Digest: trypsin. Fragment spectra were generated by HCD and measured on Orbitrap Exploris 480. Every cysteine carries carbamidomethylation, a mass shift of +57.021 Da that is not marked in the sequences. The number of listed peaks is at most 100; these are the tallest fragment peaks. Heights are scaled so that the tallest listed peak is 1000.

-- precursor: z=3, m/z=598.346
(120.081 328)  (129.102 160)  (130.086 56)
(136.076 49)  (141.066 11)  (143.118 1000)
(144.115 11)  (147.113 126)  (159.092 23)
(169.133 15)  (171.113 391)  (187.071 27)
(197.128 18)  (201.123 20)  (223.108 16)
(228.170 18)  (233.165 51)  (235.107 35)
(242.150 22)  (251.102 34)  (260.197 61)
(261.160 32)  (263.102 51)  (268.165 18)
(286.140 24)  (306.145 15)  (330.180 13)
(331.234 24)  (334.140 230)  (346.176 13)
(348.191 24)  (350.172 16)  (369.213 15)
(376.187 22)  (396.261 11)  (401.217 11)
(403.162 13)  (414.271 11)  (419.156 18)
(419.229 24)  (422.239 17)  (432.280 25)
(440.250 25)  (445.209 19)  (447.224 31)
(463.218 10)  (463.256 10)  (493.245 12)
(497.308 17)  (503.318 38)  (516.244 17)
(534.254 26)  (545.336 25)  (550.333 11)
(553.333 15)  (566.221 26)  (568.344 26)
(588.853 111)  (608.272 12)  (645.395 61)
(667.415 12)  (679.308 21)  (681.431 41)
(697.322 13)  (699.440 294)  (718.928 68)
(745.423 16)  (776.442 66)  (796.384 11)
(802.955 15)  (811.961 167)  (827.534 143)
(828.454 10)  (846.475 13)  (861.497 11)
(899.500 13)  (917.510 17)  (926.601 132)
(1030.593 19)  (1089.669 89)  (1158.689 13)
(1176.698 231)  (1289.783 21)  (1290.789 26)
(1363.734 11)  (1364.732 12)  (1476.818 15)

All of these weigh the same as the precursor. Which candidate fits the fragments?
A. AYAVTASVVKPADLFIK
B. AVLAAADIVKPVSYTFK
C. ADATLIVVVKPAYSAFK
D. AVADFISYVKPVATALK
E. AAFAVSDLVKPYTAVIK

Answer: D

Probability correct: 99%
Peak annotations:
120.081  imm. F
129.102  y1-18
130.086  y1-17
136.076  imm. Y
143.118  a2
147.113  y1
169.133  int. PV-28
171.113  b2
187.071  int. AD
197.128  int. PV
201.123  int. IS
223.108  int. SY-28
228.170  int. VK
233.165  int. FI-28
235.107  int. DF-28
242.150  b3
251.102  int. SY
260.197  y2
261.160  int. FI
263.102  int. DF
268.165  int. PVA
286.140  int. VAD
330.180  int. FIS-18
331.234  y3
334.140  int. ADF
348.191  int. FIS
350.172  int. SYV
369.213  int. PVAT
376.187  int. DFI
396.261  int. KPVA
414.271  y8^2
432.280  y4
440.250  int. PVATA
447.224  int. ADFI
463.218  int. DFIS
463.256  int. ISYV
503.318  y5
545.336  y10^2
553.333  int. PVATAL
588.853  y11^2
645.395  y12^2
681.431  y7-18
699.440  y7
718.928  y13^2
776.442  y14^2
802.955  y15-18^2
811.961  y15^2
827.534  y8
861.497  y16^2
926.601  y9
1089.669  y10
1158.689  y11-18
1176.698  y11
1289.783  y12
1290.789  y12 13C